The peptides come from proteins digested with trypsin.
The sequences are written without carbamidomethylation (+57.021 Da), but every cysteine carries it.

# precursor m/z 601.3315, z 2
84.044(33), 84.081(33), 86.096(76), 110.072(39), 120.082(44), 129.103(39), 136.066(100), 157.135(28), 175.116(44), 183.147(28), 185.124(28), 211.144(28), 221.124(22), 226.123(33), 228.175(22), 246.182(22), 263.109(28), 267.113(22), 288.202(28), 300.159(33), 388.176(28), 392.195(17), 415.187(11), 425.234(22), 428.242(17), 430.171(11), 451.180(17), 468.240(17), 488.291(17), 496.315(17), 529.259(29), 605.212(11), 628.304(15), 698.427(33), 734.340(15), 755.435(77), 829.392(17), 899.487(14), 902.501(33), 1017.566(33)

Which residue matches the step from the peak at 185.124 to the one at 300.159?
The gap equals 115.035 and corresponds to aspartate (D), which has a residue mass of 115.027.

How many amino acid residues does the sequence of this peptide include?
11 amino acid residues.

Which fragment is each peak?
imm(E-H2O)	84.044
imm(L/I)	86.096
imm(F)	120.082
a2	157.135
y1	175.116
int(PI-CO)	183.147
b2	185.124
int(PI)	211.144
y2	288.202
b3	300.159
y4	488.291
y6	698.427
y7	755.435
y8	902.501
y9	1017.566

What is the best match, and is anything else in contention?
ALDFGPIAELR 99%